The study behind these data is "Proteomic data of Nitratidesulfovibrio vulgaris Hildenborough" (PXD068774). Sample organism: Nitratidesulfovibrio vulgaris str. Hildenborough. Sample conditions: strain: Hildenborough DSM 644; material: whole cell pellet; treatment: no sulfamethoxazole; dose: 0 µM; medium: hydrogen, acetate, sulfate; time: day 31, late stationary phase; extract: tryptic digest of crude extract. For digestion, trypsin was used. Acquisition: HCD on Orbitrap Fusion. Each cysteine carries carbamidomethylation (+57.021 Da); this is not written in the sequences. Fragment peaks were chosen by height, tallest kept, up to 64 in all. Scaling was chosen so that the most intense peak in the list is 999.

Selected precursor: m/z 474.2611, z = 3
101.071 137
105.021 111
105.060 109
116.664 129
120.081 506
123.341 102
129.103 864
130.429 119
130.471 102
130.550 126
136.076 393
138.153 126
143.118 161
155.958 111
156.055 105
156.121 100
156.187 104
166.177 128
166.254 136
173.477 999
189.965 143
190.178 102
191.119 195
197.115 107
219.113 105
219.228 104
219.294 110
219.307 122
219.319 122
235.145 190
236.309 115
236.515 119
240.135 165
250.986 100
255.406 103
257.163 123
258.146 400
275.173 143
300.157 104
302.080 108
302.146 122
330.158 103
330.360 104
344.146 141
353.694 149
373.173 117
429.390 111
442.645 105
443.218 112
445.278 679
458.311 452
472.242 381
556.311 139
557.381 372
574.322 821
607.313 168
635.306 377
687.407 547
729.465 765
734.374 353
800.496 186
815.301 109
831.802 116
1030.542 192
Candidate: VYKEDVIEGLQK
Certainty: 0.99
PTMs: none | Theoretical neutral mass: 1419.7609 Da | Error: +0.4 ppm | Intensity explained: 44% | Precursor neutral mass: 1419.761 Da | Order not shown by the fragments: V1-K3, E4-D5, G9-L10, Q11-K12
Fragment assignments: 129.103 is y1-H2O, 574.322 is y5, 445.278 is y4, 687.407 is y6, 258.146 is y2-NH3, 136.076 is imm(Y), 472.242 is internal KEDV, 635.306 is b5, 734.374 is b6, 1030.542 is y9, 235.145 is a2, 607.313 is a5, 275.173 is y2, 344.146 is internal EDV, 556.311 is y5-H2O, 101.071 is imm(Q), 257.163 is y2-H2O, 373.173 is internal KED, 300.157 is internal IEG